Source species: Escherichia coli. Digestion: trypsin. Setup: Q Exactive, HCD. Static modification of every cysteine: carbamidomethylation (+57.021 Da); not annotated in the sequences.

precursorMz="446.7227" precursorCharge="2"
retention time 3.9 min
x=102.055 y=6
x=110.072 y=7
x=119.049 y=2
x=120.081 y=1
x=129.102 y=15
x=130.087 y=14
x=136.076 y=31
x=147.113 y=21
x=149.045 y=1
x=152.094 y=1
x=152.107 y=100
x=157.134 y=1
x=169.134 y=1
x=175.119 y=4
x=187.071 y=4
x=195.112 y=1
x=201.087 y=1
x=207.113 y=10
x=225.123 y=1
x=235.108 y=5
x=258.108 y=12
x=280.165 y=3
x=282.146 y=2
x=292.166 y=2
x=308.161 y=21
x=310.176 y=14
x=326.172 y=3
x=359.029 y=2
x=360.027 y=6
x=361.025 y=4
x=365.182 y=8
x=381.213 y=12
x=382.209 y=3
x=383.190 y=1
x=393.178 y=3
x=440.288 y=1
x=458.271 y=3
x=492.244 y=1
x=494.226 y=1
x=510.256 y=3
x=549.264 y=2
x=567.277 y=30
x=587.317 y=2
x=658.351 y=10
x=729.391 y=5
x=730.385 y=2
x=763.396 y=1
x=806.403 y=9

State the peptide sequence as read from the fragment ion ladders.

The precursor m/z of 446.7227 at charge 2+ translates to a neutral mass of 891.431 Da.

Series: y; read from: C-terminus; start: water plus a proton (19.018):
y1 147.113: +128.095 = K
y2 310.176: +163.063 = Y
y3 381.213: +71.037 = A
y4 510.256: +129.043 = E
y5 567.277: +57.021 = G
y(n) 763.396: +196.119 = a mass that would fit P + V
MH+ minus the last y ion: 129.04 = E

b series (read from the N-terminus; start 1.007, a proton):
b(n) 326.172: +325.165 = an unassigned stretch
b(n) 383.190: +57.018 = G

The steps fix E[gap 196.119]GEAYK, where a mass stands for residues that they leave open.

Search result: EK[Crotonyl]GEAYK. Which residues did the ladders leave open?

Gap 196.119 -> K[Crotonyl] (196.121)
Whole peptide: calculated 891.434 Da, measured 891.431.

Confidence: confident
Identified fragments: 147.113 y1, 310.176 y2, 381.213 y3, 510.256 y4, 567.277 y5, 763.396 y6, 326.172 b2, 383.190 b3, 129.102 y1-H2O, 130.087 y1-NH3, 292.166 y2-H2O, 492.244 y4-H2O, 549.264 y5-H2O, 308.161 b2-H2O, 365.182 b3-H2O, 494.226 b4-H2O, 102.055 a1, 187.071 internal GE, 201.087 internal EA, 207.113 internal AY-CO, 235.108 internal AY, 258.108 internal GEA, 136.076 imm(Y)